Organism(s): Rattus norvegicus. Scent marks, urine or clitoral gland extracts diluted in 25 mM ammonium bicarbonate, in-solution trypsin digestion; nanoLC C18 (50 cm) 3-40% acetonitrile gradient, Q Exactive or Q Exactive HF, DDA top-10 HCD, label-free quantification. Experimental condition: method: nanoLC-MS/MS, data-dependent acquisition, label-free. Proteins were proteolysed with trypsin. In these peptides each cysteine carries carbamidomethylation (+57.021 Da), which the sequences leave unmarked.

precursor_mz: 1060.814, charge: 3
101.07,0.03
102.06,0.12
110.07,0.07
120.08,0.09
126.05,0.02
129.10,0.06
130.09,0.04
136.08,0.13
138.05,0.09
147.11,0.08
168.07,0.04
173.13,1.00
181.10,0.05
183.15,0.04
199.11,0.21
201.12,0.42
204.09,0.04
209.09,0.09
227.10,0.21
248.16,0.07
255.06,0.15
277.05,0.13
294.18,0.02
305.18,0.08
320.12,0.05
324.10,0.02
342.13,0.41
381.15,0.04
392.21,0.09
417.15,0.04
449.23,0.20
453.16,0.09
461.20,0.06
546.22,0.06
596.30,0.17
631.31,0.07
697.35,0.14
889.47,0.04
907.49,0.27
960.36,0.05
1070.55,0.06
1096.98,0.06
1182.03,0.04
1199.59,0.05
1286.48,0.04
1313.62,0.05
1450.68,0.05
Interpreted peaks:
147.11	y1
248.16	y2
305.18	y3
392.21	y4
449.23	y5
596.30	y6
697.35	y7
907.49	y9
1070.55	y10
1199.59	y11
1313.62	y12
1450.68	y13
1096.98	y18 2+
1182.03	y20 2+
201.12	b2
129.10	y1-H2O
130.09	y1-NH3
889.47	y9-H2O
173.13	a2
199.11	internal EP-CO
209.09	internal EP-H2O
227.10	internal EP
320.12	internal DFG
324.10	internal YC
342.13	internal PED
381.15	internal HNE
417.15	internal CQQ
546.22	internal PEDFG
101.07	imm Q
102.06	imm E
110.07	imm H
120.08	imm F
136.08	imm Y
Peptide: SLEPEDFGLYYCQQHNEYPLTFGSGTK
Probability: 99%
Molecular formula: C143H202N34O47S; Backbone bonds with an ion: 15 of 26; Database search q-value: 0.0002; Source protein: Anti-F4/80 kappa light chain variable region (A0A142BM04); Residues: 108-134; Organism: Rattus norvegicus